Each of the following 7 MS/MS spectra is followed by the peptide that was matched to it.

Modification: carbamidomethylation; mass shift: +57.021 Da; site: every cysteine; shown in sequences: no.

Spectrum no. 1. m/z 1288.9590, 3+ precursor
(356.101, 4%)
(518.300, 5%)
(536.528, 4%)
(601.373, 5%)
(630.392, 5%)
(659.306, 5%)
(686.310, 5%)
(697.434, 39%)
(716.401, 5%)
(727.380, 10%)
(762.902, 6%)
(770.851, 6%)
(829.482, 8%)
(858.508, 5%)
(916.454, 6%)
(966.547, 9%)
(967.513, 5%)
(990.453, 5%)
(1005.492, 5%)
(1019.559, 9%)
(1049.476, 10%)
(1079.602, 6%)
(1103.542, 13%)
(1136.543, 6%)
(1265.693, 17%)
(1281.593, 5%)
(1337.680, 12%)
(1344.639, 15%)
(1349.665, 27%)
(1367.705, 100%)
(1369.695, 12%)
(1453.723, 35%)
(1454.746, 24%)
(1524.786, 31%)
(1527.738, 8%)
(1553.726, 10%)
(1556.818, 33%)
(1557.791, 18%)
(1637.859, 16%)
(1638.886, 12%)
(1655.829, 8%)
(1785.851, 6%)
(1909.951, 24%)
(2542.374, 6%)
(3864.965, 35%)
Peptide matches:
* LAEEDPSFQVHTDEETGQTIIAGMGELHLDVLVDR (prob. 0.90)
Modified residues: none
Matched intensity: 32%
Protein match: Elongation factor G (fusA1, A0ABY3Z3I9)
Position in protein: 443-477
Explained peaks:
(356.101, 4%) = n/a
(518.300, 5%) = n/a
(536.528, 4%) = n/a
(601.373, 5%) = y5
(630.392, 5%) = n/a
(659.306, 5%) = n/a
(686.310, 5%) = n/a
(697.434, 39%) = n/a
(716.401, 5%) = y6
(727.380, 10%) = y13(2+)
(762.902, 6%) = y14(2+)
(770.851, 6%) = n/a
(829.482, 8%) = y7
(858.508, 5%) = n/a
(916.454, 6%) = n/a
(966.547, 9%) = y8
(967.513, 5%) = n/a
(990.453, 5%) = n/a
(1005.492, 5%) = n/a
(1019.559, 9%) = n/a
(1049.476, 10%) = b19-17(2+)
(1079.602, 6%) = y9
(1103.542, 13%) = n/a
(1136.543, 6%) = n/a
(1265.693, 17%) = y11
(1281.593, 5%) = n/a
(1337.680, 12%) = n/a
(1344.639, 15%) = n/a
(1349.665, 27%) = n/a
(1367.705, 100%) = n/a
(1369.695, 12%) = n/a
(1453.723, 35%) = y13
(1454.746, 24%) = y13 13C
(1524.786, 31%) = y14
(1527.738, 8%) = n/a
(1553.726, 10%) = y28-17(2+)
(1556.818, 33%) = n/a
(1557.791, 18%) = n/a
(1637.859, 16%) = y15
(1638.886, 12%) = y15 13C
(1655.829, 8%) = n/a
(1785.851, 6%) = n/a
(1909.951, 24%) = n/a
(2542.374, 6%) = n/a
(3864.965, 35%) = n/a

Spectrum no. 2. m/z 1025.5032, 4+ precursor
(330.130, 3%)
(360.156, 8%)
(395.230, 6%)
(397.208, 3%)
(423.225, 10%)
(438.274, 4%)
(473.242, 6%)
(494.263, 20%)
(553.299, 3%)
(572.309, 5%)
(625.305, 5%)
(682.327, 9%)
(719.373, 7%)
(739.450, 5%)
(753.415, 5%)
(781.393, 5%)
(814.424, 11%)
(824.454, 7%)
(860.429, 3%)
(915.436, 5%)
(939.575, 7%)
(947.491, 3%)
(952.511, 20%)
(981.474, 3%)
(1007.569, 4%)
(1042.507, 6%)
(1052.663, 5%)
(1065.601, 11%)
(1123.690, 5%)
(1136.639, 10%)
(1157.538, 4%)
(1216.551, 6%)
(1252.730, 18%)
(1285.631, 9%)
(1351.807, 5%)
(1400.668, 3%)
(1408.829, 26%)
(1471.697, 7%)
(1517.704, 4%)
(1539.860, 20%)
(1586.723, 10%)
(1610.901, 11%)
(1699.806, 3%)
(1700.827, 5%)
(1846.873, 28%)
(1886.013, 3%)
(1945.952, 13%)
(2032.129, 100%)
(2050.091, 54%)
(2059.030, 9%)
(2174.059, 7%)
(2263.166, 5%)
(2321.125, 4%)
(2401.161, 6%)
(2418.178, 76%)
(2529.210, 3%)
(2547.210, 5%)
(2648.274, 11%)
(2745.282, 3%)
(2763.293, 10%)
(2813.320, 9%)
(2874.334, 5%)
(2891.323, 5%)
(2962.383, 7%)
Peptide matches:
* VGPALDSLAQLAAEDTEPFDLVFIDADKDNNPHYLER (prob. 0.99)
Modified residues: none
Matched intensity: 48%
Protein match: O-methyltransferase (SRIMR7_04650, A0ABY3YVP9)
Position in protein: 115-151
Explained peaks:
(330.130, 3%) = n/a
(360.156, 8%) = internal PFD
(395.230, 6%) = n/a
(397.208, 3%) = internal PALD
(423.225, 10%) = n/a
(438.274, 4%) = b5
(473.242, 6%) = internal PFDL
(494.263, 20%) = n/a
(553.299, 3%) = b6
(572.309, 5%) = internal PFDLV
(625.305, 5%) = n/a
(682.327, 9%) = n/a
(719.373, 7%) = internal PFDLVF
(739.450, 5%) = n/a
(753.415, 5%) = b8
(781.393, 5%) = n/a
(814.424, 11%) = y6
(824.454, 7%) = b9
(860.429, 3%) = n/a
(915.436, 5%) = y15-17(2+)
(939.575, 7%) = n/a
(947.491, 3%) = n/a
(952.511, 20%) = b10
(981.474, 3%) = n/a
(1007.569, 4%) = n/a
(1042.507, 6%) = y8
(1052.663, 5%) = n/a
(1065.601, 11%) = b11
(1123.690, 5%) = n/a
(1136.639, 10%) = b12
(1157.538, 4%) = y9
(1216.551, 6%) = n/a
(1252.730, 18%) = n/a
(1285.631, 9%) = y10
(1351.807, 5%) = n/a
(1400.668, 3%) = y11
(1408.829, 26%) = n/a
(1471.697, 7%) = y12
(1517.704, 4%) = y26(2+)
(1539.860, 20%) = n/a
(1586.723, 10%) = y13
(1610.901, 11%) = n/a
(1699.806, 3%) = y14
(1700.827, 5%) = y14 13C
(1846.873, 28%) = y15
(1886.013, 3%) = n/a
(1945.952, 13%) = y16
(2032.129, 100%) = n/a
(2050.091, 54%) = n/a
(2059.030, 9%) = y17
(2174.059, 7%) = y18
(2263.166, 5%) = n/a
(2321.125, 4%) = y19
(2401.161, 6%) = y20-17
(2418.178, 76%) = y20
(2529.210, 3%) = y21-18
(2547.210, 5%) = y21
(2648.274, 11%) = y22
(2745.282, 3%) = y23-18
(2763.293, 10%) = y23
(2813.320, 9%) = n/a
(2874.334, 5%) = y24-18
(2891.323, 5%) = n/a
(2962.383, 7%) = n/a

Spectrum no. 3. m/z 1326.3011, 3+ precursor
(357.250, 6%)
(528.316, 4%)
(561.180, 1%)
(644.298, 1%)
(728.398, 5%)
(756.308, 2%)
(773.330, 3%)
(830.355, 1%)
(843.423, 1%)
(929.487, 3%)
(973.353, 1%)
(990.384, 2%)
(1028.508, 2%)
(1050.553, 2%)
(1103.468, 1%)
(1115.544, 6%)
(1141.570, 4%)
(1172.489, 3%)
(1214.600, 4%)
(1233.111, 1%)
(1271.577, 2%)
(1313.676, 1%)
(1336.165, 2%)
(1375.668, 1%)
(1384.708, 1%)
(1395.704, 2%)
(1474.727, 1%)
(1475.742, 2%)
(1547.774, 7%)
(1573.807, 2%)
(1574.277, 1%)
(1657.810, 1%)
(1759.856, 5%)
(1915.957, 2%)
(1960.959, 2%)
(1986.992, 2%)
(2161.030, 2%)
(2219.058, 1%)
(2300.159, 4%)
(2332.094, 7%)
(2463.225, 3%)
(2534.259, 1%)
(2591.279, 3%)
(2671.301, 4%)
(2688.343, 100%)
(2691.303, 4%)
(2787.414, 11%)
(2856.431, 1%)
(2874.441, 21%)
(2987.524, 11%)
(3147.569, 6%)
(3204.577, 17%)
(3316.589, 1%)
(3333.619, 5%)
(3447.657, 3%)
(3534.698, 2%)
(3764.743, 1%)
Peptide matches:
* VLDDSNEGCLSVPGAYAELARPDYAVVSGQDAEGNPIK (prob. 0.99)
Modified residues: only the fixed ones
Matched intensity: 89%
Protein match: Peptide deformylase (def1, A0ABY3YYM1)
Position in protein: 124-161
Explained peaks:
(357.250, 6%) = y3
(528.316, 4%) = y5
(561.180, 1%) = n/a
(644.298, 1%) = b6
(728.398, 5%) = y7
(756.308, 2%) = b7-17
(773.330, 3%) = b7
(830.355, 1%) = b8
(843.423, 1%) = y8
(929.487, 3%) = n/a
(973.353, 1%) = b9-17
(990.384, 2%) = b9
(1028.508, 2%) = y10
(1050.553, 2%) = y20(2+)
(1103.468, 1%) = b10
(1115.544, 6%) = y11
(1141.570, 4%) = y22-18(2+)
(1172.489, 3%) = b11-18
(1214.600, 4%) = y12
(1233.111, 1%) = n/a
(1271.577, 2%) = n/a
(1313.676, 1%) = y13
(1336.165, 2%) = y26-17(2+)
(1375.668, 1%) = n/a
(1384.708, 1%) = y14
(1395.704, 2%) = n/a
(1474.727, 1%) = n/a
(1475.742, 2%) = n/a
(1547.774, 7%) = y15
(1573.807, 2%) = n/a
(1574.277, 1%) = y30(2+)
(1657.810, 1%) = n/a
(1759.856, 5%) = y17
(1915.957, 2%) = y18
(1960.959, 2%) = n/a
(1986.992, 2%) = y19
(2161.030, 2%) = n/a
(2219.058, 1%) = n/a
(2300.159, 4%) = y22
(2332.094, 7%) = n/a
(2463.225, 3%) = y23
(2534.259, 1%) = y24
(2591.279, 3%) = y25
(2671.301, 4%) = y26-17
(2688.343, 100%) = y26
(2691.303, 4%) = n/a
(2787.414, 11%) = y27
(2856.431, 1%) = y28-18
(2874.441, 21%) = y28
(2987.524, 11%) = y29
(3147.569, 6%) = y30
(3204.577, 17%) = y31
(3316.589, 1%) = y32-17
(3333.619, 5%) = y32
(3447.657, 3%) = y33
(3534.698, 2%) = y34
(3764.743, 1%) = y36

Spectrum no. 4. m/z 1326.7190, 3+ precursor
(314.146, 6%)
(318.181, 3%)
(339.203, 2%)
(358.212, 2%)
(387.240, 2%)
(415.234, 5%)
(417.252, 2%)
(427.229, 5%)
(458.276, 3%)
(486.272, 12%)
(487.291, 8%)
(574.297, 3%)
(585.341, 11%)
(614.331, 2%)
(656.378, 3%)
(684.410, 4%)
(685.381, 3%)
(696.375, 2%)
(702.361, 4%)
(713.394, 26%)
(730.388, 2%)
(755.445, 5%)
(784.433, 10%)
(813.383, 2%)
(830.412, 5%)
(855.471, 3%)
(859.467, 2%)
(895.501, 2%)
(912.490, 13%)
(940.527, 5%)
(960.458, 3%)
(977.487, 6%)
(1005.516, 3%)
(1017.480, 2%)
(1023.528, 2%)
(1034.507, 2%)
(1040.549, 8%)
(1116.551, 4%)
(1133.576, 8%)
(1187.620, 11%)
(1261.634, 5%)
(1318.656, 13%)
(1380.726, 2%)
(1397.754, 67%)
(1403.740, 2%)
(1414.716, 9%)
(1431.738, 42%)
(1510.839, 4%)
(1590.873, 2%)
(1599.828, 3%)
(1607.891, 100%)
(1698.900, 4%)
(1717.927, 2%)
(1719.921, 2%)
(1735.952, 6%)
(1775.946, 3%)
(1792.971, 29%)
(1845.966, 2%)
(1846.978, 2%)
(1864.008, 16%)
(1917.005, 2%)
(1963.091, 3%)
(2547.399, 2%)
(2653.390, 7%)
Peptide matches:
* NQALFQQFGVQGIPAVFAVVAGQPIPLFQGAAPEAQIR (prob. 0.99)
Modified residues: none
Matched intensity: 91%
Protein match: Thioredoxin (trxA1, A0ABY3YXZ8)
Position in protein: 108-145
Explained peaks:
(314.146, 6%) = b3
(318.181, 3%) = internal AVF
(339.203, 2%) = internal QPI
(358.212, 2%) = internal PLF
(387.240, 2%) = n/a
(415.234, 5%) = internal PAVF
(417.252, 2%) = internal VFAV
(427.229, 5%) = b4
(458.276, 3%) = n/a
(486.272, 12%) = internal PLFQ
(487.291, 8%) = n/a
(574.297, 3%) = b5
(585.341, 11%) = internal PAVFAV
(614.331, 2%) = internal PLFQGA
(656.378, 3%) = n/a
(684.410, 4%) = n/a
(685.381, 3%) = n/a
(696.375, 2%) = y6-17
(702.361, 4%) = b6
(713.394, 26%) = y6
(730.388, 2%) = n/a
(755.445, 5%) = n/a
(784.433, 10%) = y7
(813.383, 2%) = b7-17
(830.412, 5%) = b7
(855.471, 3%) = y8
(859.467, 2%) = y16-18(2+)
(895.501, 2%) = n/a
(912.490, 13%) = y9
(940.527, 5%) = n/a
(960.458, 3%) = b8-17
(977.487, 6%) = b8
(1005.516, 3%) = n/a
(1017.480, 2%) = b9-17
(1023.528, 2%) = y10-17
(1034.507, 2%) = b9
(1040.549, 8%) = y10
(1116.551, 4%) = b10-17
(1133.576, 8%) = b10
(1187.620, 11%) = y11
(1261.634, 5%) = b11
(1318.656, 13%) = b12
(1380.726, 2%) = y13-17
(1397.754, 67%) = y13
(1403.740, 2%) = a13
(1414.716, 9%) = b13-17
(1431.738, 42%) = b13
(1510.839, 4%) = y14
(1590.873, 2%) = y15-17
(1599.828, 3%) = b15
(1607.891, 100%) = y15
(1698.900, 4%) = b16
(1717.927, 2%) = y16-18
(1719.921, 2%) = n/a
(1735.952, 6%) = y16
(1775.946, 3%) = y17-17
(1792.971, 29%) = y17
(1845.966, 2%) = b17
(1846.978, 2%) = y18-17
(1864.008, 16%) = y18
(1917.005, 2%) = b18
(1963.091, 3%) = y19
(2547.399, 2%) = y25
(2653.390, 7%) = n/a

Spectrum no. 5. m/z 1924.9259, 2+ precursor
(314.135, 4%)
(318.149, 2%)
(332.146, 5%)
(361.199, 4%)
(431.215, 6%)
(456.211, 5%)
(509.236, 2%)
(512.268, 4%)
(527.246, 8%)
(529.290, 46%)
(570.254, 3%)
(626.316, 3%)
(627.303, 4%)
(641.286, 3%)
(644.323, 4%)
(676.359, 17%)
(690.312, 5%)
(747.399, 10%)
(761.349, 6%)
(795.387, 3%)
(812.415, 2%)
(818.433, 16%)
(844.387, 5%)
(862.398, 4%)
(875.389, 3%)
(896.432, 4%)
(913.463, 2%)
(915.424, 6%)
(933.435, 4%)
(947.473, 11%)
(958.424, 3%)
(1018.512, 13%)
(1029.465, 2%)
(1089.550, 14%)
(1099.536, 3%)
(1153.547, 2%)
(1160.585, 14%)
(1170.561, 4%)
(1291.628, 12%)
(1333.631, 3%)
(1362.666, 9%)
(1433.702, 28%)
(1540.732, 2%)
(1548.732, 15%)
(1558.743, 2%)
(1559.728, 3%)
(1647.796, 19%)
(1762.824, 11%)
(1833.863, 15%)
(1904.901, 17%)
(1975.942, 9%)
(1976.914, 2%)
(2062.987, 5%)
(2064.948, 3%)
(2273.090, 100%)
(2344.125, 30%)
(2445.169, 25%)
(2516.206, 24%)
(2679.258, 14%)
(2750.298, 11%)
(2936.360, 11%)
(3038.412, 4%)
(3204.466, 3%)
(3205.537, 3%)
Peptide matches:
* TTEVVNPATGEAYATAPLSAAADVDAAMAAAEAAFPAWR (prob. 0.99)
Modified residues: none
Matched intensity: 85%
Protein match: Gamma-aminobutyraldehyde dehydrogenase (prr2, A0ABY3Z2F9)
Position in protein: 24-62
Explained peaks:
(314.135, 4%) = b3-18
(318.149, 2%) = n/a
(332.146, 5%) = b3
(361.199, 4%) = y2
(431.215, 6%) = b4
(456.211, 5%) = internal PATGE
(509.236, 2%) = n/a
(512.268, 4%) = b5-18
(527.246, 8%) = internal PATGEA
(529.290, 46%) = y4
(570.254, 3%) = n/a
(626.316, 3%) = b6-18
(627.303, 4%) = b6-17
(641.286, 3%) = n/a
(644.323, 4%) = b6
(676.359, 17%) = y5
(690.312, 5%) = n/a
(747.399, 10%) = y6
(761.349, 6%) = n/a
(795.387, 3%) = b8-17
(812.415, 2%) = b8
(818.433, 16%) = y7
(844.387, 5%) = n/a
(862.398, 4%) = n/a
(875.389, 3%) = n/a
(896.432, 4%) = b9-17
(913.463, 2%) = b9
(915.424, 6%) = n/a
(933.435, 4%) = n/a
(947.473, 11%) = y8
(958.424, 3%) = n/a
(1018.512, 13%) = y9
(1029.465, 2%) = n/a
(1089.550, 14%) = y10
(1099.536, 3%) = b11
(1153.547, 2%) = b12-17
(1160.585, 14%) = y11
(1170.561, 4%) = b12
(1291.628, 12%) = y12
(1333.631, 3%) = b13
(1362.666, 9%) = y13
(1433.702, 28%) = y14
(1540.732, 2%) = n/a
(1548.732, 15%) = y15
(1558.743, 2%) = b16-18
(1559.728, 3%) = b16-17
(1647.796, 19%) = y16
(1762.824, 11%) = y17
(1833.863, 15%) = y18
(1904.901, 17%) = y19
(1975.942, 9%) = y20
(1976.914, 2%) = y20 13C
(2062.987, 5%) = y21
(2064.948, 3%) = n/a
(2273.090, 100%) = y23
(2344.125, 30%) = y24
(2445.169, 25%) = y25
(2516.206, 24%) = y26
(2679.258, 14%) = n/a
(2750.298, 11%) = n/a
(2936.360, 11%) = n/a
(3038.412, 4%) = n/a
(3204.466, 3%) = n/a
(3205.537, 3%) = y33

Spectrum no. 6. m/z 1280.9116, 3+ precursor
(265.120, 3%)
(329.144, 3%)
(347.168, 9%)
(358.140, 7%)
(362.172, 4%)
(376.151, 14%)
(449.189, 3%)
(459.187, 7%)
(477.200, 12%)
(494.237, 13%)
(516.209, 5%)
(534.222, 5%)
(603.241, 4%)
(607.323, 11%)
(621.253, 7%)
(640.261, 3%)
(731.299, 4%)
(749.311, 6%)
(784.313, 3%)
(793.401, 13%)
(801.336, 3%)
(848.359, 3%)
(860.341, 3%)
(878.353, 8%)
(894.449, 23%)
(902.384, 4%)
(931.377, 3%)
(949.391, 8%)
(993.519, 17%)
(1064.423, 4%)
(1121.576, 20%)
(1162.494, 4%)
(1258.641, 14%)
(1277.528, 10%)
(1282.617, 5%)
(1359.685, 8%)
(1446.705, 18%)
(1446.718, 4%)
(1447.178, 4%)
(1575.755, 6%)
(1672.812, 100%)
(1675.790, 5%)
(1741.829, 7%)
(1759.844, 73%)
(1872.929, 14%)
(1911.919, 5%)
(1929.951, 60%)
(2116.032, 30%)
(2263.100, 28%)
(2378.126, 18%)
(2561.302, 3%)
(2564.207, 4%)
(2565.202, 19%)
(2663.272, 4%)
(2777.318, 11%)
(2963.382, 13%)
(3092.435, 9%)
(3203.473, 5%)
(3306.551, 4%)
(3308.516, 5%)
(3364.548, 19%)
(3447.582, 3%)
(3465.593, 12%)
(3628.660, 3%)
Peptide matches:
* DPYTGSQEADNVWDFWGLSPESTHQVTWLFGDR (prob. 0.99)
Modified residues: none
Matched intensity: 89%
Protein match: Catalase (bca2, A0ABY3YYN6)
Position in protein: 160-192
Explained peaks:
(265.120, 3%) = internal YT
(329.144, 3%) = internal QEA
(347.168, 9%) = y3
(358.140, 7%) = b3-18
(362.172, 4%) = internal PYT
(376.151, 14%) = b3
(449.189, 3%) = internal WDF
(459.187, 7%) = b4-18
(477.200, 12%) = b4
(494.237, 13%) = y4
(516.209, 5%) = b5-18
(534.222, 5%) = b5
(603.241, 4%) = b6-18
(607.323, 11%) = y5
(621.253, 7%) = b6
(640.261, 3%) = n/a
(731.299, 4%) = b7-18
(749.311, 6%) = b7
(784.313, 3%) = n/a
(793.401, 13%) = y6
(801.336, 3%) = n/a
(848.359, 3%) = n/a
(860.341, 3%) = b8-18
(878.353, 8%) = b8
(894.449, 23%) = y7
(902.384, 4%) = n/a
(931.377, 3%) = b9-18
(949.391, 8%) = b9
(993.519, 17%) = y8
(1064.423, 4%) = b10
(1121.576, 20%) = y9
(1162.494, 4%) = n/a
(1258.641, 14%) = y10
(1277.528, 10%) = b12
(1282.617, 5%) = y21(2+)
(1359.685, 8%) = y11
(1446.705, 18%) = n/a
(1446.718, 4%) = y12
(1447.178, 4%) = n/a
(1575.755, 6%) = y13
(1672.812, 100%) = y14
(1675.790, 5%) = n/a
(1741.829, 7%) = y15-18
(1759.844, 73%) = y15
(1872.929, 14%) = y16
(1911.919, 5%) = n/a
(1929.951, 60%) = y17
(2116.032, 30%) = y18
(2263.100, 28%) = y19
(2378.126, 18%) = y20
(2561.302, 3%) = n/a
(2564.207, 4%) = y21
(2565.202, 19%) = n/a
(2663.272, 4%) = y22
(2777.318, 11%) = y23
(2963.382, 13%) = y25
(3092.435, 9%) = y26
(3203.473, 5%) = y27-17
(3306.551, 4%) = n/a
(3308.516, 5%) = n/a
(3364.548, 19%) = y29
(3447.582, 3%) = y30-18
(3465.593, 12%) = y30
(3628.660, 3%) = y31

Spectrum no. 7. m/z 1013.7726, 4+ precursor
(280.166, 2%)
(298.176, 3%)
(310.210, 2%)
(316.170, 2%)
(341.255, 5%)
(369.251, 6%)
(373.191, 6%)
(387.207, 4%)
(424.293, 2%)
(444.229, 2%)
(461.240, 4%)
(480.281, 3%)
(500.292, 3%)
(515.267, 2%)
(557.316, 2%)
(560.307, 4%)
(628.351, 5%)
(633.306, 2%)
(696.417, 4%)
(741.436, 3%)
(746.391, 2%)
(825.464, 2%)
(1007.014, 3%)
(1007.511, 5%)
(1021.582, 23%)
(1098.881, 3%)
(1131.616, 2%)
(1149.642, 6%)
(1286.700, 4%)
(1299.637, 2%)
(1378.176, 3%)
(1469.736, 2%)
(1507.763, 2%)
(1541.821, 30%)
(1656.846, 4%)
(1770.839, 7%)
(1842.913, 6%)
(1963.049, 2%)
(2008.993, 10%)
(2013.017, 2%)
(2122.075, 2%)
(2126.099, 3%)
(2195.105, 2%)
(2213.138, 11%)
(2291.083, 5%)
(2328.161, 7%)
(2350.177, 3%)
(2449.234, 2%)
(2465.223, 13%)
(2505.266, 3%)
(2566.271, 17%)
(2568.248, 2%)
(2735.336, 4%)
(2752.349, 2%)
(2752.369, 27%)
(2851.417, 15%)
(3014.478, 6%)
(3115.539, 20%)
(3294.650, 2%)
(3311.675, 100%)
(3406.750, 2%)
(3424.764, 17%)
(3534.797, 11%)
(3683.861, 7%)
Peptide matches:
* LAALMQLPVTYVWTHDSIGLGEDGPTHQPVEHLSALR (prob. 0.99)
Modified residues: none
Matched intensity: 81%
Protein match: Transketolase (tkt, A0ABY3Z9W4)
Position in protein: 471-507
Explained peaks:
(280.166, 2%) = internal PVT-18
(298.176, 3%) = internal PVT
(310.210, 2%) = internal LPV
(316.170, 2%) = internal ALM
(341.255, 5%) = a4
(369.251, 6%) = b4
(373.191, 6%) = internal LMQ
(387.207, 4%) = internal VWT
(424.293, 2%) = n/a
(444.229, 2%) = internal ALMQ
(461.240, 4%) = internal PVTY
(480.281, 3%) = n/a
(500.292, 3%) = b5
(515.267, 2%) = n/a
(557.316, 2%) = n/a
(560.307, 4%) = internal PVTYV
(628.351, 5%) = b6
(633.306, 2%) = n/a
(696.417, 4%) = y6
(741.436, 3%) = b7
(746.391, 2%) = internal PVTYVW
(825.464, 2%) = y7
(1007.014, 3%) = y19(2+)
(1007.511, 5%) = y19(2+) 13C
(1021.582, 23%) = y9
(1098.881, 3%) = n/a
(1131.616, 2%) = n/a
(1149.642, 6%) = y10
(1286.700, 4%) = y11
(1299.637, 2%) = n/a
(1378.176, 3%) = n/a
(1469.736, 2%) = n/a
(1507.763, 2%) = n/a
(1541.821, 30%) = y14
(1656.846, 4%) = y15
(1770.839, 7%) = n/a
(1842.913, 6%) = y17
(1963.049, 2%) = n/a
(2008.993, 10%) = n/a
(2013.017, 2%) = y19
(2122.075, 2%) = n/a
(2126.099, 3%) = y20
(2195.105, 2%) = n/a
(2213.138, 11%) = y21
(2291.083, 5%) = n/a
(2328.161, 7%) = y22
(2350.177, 3%) = n/a
(2449.234, 2%) = n/a
(2465.223, 13%) = y23
(2505.266, 3%) = n/a
(2566.271, 17%) = y24
(2568.248, 2%) = n/a
(2735.336, 4%) = y25-17
(2752.349, 2%) = y25
(2752.369, 27%) = n/a
(2851.417, 15%) = y26
(3014.478, 6%) = y27
(3115.539, 20%) = y28
(3294.650, 2%) = y30-17
(3311.675, 100%) = y30
(3406.750, 2%) = y31-18
(3424.764, 17%) = y31
(3534.797, 11%) = y32-18
(3683.861, 7%) = y33

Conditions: Material from Streptomyces rimosus subsp. rimosus was analysed. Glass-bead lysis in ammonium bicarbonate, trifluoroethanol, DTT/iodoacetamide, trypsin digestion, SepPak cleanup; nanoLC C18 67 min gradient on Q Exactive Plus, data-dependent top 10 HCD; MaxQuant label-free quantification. Enzyme: trypsin. Where isotope peaks gave a fragment's charge, it was converted to its singly charged m/z.